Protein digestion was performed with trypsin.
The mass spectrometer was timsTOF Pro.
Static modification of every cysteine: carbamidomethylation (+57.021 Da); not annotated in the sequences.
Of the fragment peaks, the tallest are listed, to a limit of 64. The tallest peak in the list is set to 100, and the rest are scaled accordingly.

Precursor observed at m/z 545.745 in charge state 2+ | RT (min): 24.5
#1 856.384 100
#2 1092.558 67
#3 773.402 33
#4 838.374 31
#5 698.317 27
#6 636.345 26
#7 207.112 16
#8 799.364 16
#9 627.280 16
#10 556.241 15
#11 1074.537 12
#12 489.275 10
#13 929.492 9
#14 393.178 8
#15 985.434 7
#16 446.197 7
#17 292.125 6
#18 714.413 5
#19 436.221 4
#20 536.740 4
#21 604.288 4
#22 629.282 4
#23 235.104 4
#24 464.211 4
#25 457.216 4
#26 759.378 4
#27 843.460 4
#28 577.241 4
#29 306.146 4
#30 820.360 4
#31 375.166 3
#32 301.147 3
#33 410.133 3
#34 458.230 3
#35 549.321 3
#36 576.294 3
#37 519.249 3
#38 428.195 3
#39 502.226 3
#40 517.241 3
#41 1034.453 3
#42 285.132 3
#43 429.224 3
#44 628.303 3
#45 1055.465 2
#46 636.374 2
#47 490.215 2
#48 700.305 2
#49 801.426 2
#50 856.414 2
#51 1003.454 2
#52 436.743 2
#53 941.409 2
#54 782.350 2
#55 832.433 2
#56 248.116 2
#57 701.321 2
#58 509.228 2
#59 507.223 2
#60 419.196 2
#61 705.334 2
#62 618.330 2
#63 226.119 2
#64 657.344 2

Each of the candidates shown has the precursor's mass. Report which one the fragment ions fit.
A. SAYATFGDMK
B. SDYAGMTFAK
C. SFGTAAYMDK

C

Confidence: 99%
Fragment assignments:
- a2, 207.11
- b2, 235.10
- b3, 292.13
- GTAA internal, 301.15
- FGT internal, 306.15
- b4-H2O, 375.17
- b4, 393.18
- YMD internal, 410.13
- a5, 436.22
- b5-H2O, 446.20
- b5, 464.21
- y9++, 502.23
- b6-H2O, 517.24
- prec-H2O++, 536.74
- y4, 556.24
- y5, 627.28
- b7, 698.32
- y7-NH3, 782.35
- y7, 799.36
- y8-H2O, 838.37
- y8, 856.38
- y9-H2O, 985.43
- y9, 1003.45